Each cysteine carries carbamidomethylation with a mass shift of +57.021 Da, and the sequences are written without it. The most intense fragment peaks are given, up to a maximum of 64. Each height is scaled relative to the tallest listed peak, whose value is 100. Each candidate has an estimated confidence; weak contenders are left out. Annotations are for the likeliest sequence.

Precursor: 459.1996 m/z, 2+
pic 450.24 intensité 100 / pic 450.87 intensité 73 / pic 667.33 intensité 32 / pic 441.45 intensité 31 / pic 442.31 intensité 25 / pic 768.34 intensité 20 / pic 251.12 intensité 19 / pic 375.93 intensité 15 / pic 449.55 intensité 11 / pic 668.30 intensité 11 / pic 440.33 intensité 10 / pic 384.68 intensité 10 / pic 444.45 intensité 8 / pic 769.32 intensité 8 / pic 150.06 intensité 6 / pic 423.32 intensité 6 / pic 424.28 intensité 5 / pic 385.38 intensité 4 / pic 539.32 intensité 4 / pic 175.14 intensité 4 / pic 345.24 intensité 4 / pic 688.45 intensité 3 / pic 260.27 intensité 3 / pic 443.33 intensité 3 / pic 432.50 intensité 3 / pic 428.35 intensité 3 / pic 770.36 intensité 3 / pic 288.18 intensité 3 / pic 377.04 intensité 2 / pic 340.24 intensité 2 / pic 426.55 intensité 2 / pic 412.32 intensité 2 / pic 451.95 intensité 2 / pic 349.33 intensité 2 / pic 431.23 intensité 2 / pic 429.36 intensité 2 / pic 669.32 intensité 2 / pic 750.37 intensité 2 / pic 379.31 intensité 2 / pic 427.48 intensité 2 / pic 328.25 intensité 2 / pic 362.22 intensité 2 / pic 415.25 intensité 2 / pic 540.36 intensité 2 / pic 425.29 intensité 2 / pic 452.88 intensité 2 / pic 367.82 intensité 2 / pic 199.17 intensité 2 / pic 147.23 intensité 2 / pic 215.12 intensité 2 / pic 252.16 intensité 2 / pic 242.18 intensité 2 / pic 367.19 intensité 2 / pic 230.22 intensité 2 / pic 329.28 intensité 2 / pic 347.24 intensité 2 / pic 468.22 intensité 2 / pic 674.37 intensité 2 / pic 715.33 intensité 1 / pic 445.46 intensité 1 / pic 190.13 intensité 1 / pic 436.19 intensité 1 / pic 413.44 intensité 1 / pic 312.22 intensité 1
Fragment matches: y1 = 150.06; y2 = 251.12; y3 = 379.31; b3 = 340.24; b5 = 539.32; b6 = 667.33; b7 = 768.34; b7 2+ = 384.68; b7-H2O = 750.37; a2 = 175.14; b5 isotope = 540.36; b6 isotope = 668.30; b7 isotope = 769.32
Proposed peptide: AMHQAQTM (confidence 0.99)
Modified residues: none | Theoretical neutral mass: 916.3895 Da | Precursor mass error: -5.3 ppm | Share of listed intensity explained: 25% | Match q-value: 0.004 | Protein: CUGBP Elav-like family member 1 (CELF1, Q92879) | Organism: Homo sapiens | Stretches of unproven order: A1-H3, Q4-A5

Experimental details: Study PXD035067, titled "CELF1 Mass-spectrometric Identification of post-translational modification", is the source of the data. The sample was sourced from Homo sapiens. Sample details: strain: MCF-10A; material: cells, GFP-CELF1 immunoprecipitate gel band; genotype: overexpression of GFP-tagged wild-type CELF1; extract: trypsin digest. Protein digestion was performed with trypsin. These are CID spectra acquired on Orbitrap Fusion Lumos. Fragment tolerance: 0.5 m/z.